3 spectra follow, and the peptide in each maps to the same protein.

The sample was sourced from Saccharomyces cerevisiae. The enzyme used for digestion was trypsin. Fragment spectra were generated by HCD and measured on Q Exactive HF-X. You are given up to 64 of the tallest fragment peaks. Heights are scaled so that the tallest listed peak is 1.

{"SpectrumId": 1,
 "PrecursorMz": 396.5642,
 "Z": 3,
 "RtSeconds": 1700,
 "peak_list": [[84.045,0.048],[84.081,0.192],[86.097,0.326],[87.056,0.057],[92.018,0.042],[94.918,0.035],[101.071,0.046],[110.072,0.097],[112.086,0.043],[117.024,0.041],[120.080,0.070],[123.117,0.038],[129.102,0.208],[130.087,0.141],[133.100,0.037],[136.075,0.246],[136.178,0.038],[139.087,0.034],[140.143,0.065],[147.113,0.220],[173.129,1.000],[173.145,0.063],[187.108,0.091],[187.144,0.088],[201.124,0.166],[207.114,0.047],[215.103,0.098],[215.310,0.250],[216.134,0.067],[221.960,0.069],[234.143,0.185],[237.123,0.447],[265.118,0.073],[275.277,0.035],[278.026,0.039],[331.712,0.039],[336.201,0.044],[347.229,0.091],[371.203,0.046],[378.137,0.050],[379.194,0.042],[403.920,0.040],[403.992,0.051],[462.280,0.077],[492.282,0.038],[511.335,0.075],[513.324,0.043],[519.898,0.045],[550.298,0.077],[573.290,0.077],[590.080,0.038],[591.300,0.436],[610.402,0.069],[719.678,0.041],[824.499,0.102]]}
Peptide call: TYVDVVHVKK
How sure: 99%
Runners-up: -
Fragment annotation:
84.081	K-NH3 immonium
110.072	H immonium
129.102	y1-H2O
130.087	y1-NH3
136.075	Y immonium
147.113	y1
237.123	a2
265.118	b2
336.201	int. VVH
511.335	y4
610.402	y5
824.499	y7

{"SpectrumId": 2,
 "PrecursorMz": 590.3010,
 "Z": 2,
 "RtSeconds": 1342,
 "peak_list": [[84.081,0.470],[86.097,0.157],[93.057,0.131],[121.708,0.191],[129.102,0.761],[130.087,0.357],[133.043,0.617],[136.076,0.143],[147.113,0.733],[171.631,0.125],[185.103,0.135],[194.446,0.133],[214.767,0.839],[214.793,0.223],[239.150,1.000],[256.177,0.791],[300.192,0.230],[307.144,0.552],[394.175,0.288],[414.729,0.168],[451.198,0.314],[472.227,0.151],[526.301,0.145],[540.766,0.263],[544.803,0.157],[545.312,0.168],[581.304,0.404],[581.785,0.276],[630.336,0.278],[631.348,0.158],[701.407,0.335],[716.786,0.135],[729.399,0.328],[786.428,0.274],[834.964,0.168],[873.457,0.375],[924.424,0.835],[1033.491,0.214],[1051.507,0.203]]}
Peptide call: VRPYNVGSC(+57.02)K
How sure: 99%
Runners-up: -
Fragment annotation:
84.081	K-NH3 immonium
129.102	y1-H2O
130.087	y1-NH3
133.043	C(cam) immonium
136.076	Y immonium
147.113	y1
239.150	b2-NH3
256.177	b2
307.144	y2
394.175	y3
451.198	y4
540.766	y9^2
581.785	p-NH3^2
630.336	b5
701.407	a6
729.399	b6
786.428	b7
873.457	b8
924.424	y8
1033.491	b9

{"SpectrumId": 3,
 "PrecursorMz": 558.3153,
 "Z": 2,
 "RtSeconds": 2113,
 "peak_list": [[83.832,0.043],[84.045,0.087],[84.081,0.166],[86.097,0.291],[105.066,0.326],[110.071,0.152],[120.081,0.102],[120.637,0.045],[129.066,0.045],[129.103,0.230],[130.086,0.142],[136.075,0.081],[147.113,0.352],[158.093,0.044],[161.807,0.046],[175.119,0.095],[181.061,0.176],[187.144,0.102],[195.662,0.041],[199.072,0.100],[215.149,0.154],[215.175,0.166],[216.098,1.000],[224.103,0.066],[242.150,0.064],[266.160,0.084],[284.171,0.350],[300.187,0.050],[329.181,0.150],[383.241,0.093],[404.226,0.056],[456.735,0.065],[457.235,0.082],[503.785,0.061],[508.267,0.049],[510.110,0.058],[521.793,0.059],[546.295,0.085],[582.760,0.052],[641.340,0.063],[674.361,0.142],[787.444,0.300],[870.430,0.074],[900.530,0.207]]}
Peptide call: SQILQYVHK
How sure: 99%
Runners-up: -
Fragment annotation:
84.045	Q-NH3 immonium
84.081	K-NH3 immonium
86.097	L/I immonium
110.071	H immonium
129.103	y1-H2O
130.086	y1-NH3
136.075	Y immonium
147.113	y1
199.072	b2-NH3
216.098	b2
242.150	int. QI
266.160	y2-H2O
284.171	y2
329.181	b3
383.241	y3
546.295	y4
674.361	y5
787.444	y6
900.530	y7

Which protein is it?
DNA replication licensing factor MCM4 (MCM4, P30665).

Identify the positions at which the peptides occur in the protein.
VRPYNVGSCK (303-312), TYVDVVHVKK (459-468), SQILQYVHK (575-583).

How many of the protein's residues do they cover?
29 of its 933 residues (3%).